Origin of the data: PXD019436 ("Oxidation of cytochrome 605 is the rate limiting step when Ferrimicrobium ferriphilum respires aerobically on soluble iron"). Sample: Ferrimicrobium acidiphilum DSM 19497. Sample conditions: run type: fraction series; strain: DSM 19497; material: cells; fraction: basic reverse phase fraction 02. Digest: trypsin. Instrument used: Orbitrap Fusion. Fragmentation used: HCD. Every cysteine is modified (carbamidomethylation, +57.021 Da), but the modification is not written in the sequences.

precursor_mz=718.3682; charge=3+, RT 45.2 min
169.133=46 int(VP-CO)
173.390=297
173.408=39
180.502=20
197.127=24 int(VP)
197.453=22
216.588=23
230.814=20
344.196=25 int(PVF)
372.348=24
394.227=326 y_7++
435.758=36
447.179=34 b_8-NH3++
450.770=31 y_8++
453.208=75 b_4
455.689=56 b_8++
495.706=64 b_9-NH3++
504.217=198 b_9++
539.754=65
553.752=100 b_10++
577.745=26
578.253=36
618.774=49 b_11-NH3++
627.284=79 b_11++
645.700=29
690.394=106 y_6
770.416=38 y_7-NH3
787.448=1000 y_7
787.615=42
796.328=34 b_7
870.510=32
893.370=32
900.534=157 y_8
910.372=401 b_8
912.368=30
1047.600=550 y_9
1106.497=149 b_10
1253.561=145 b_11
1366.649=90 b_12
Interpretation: SEHVPMDNPVFIPPFLGTR
Confidence: fairly confident, 90%
Molecular formula: C99H149N25O27S
Cleavages seen: 8 of 18
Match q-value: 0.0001
Protein match: Methionine synthase (metH, A0A0D8FYZ1)
Residues: 884-902
Species: Ferrimicrobium acidiphilum